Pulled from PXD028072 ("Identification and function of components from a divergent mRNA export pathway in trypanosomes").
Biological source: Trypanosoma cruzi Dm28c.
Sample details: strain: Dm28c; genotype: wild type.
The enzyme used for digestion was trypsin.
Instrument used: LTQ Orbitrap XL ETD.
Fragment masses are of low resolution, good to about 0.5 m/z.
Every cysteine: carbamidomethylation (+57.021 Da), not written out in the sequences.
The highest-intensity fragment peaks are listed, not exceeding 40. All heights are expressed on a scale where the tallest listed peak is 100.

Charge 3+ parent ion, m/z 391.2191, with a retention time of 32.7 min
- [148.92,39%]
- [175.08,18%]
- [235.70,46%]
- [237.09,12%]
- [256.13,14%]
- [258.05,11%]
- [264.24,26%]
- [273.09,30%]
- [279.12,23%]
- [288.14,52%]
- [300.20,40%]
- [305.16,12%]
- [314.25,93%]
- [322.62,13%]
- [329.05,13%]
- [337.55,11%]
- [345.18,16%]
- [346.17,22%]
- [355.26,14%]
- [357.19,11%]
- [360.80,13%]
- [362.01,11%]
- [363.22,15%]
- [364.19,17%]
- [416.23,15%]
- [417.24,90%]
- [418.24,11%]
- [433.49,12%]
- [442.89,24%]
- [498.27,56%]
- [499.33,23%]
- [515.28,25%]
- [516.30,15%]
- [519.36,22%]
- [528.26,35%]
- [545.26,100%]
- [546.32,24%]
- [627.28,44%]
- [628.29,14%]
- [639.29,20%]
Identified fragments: 545.26 = y4 | 314.25 = b5++ | 417.24 = y3 | 498.27 = b4 | 288.14 = y2 | 627.28 = b5 | 273.09 = y4++ | 546.32 = y4 isotope | 442.89 = b7++ | 175.08 = y1 | 628.29 = b5 isotope | 256.13 = b2 | 305.16 = b5-H2O++ | 357.19 = a3 | 418.24 = y3 isotope | 337.55 = y5++
Proposed sequence: VRELEQELR (99%)
PTMs: none; Mass error: -0.2 ppm; Explained intensity: 55%; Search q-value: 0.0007; Measured neutral mass: 1170.635 Da; Residues the ladder does not order: V1-R2, E3-L4